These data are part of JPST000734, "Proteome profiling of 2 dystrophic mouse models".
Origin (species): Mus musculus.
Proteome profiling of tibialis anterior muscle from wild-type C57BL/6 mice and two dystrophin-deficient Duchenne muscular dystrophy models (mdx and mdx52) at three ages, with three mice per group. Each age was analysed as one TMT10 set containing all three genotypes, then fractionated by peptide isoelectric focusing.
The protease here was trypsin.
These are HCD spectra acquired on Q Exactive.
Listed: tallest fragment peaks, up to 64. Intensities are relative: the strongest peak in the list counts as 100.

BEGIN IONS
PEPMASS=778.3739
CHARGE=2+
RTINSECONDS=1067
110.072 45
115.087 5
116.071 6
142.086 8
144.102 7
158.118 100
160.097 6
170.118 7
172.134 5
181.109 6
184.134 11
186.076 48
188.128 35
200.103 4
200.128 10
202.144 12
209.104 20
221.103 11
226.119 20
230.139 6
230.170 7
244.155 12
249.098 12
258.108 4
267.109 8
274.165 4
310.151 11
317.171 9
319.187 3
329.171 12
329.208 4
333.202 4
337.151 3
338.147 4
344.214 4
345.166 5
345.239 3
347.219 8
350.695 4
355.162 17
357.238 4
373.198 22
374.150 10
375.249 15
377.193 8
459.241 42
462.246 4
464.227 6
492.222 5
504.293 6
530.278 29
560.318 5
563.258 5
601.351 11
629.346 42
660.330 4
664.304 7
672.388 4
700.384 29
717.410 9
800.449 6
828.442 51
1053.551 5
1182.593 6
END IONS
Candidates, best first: {"[+229.1629]-GGDAVAQPQEHAM[+15.9949]": "95%"}
Precursor error: +2.1 ppm
Neutral mass: 1554.733 Da
Order taken from the database: G1-G2, P8-Q9, A12-M13
Assigned peaks: y(3) at 374.150 | b(2) at 344.214 | b(3) at 459.241 | b(4) at 530.278 | b(5) at 629.346 | b(6) at 700.384 | b(7) at 828.442 | b(9) at 1053.551 | b(10) at 1182.593 | b(11) 2+ at 660.330 | y(3)-CH4SO at 310.151 | y(6)-CH4SO at 664.304 | a(5) at 601.351 | a(6) at 672.388 | a(7) at 800.449 | internal PQE-H2O at 337.151 | internal EHA at 338.147 | internal PQE at 355.162 | internal PQEH at 492.222 | internal PQEHA at 563.258 | imm. H at 110.072 | whole tag at 230.170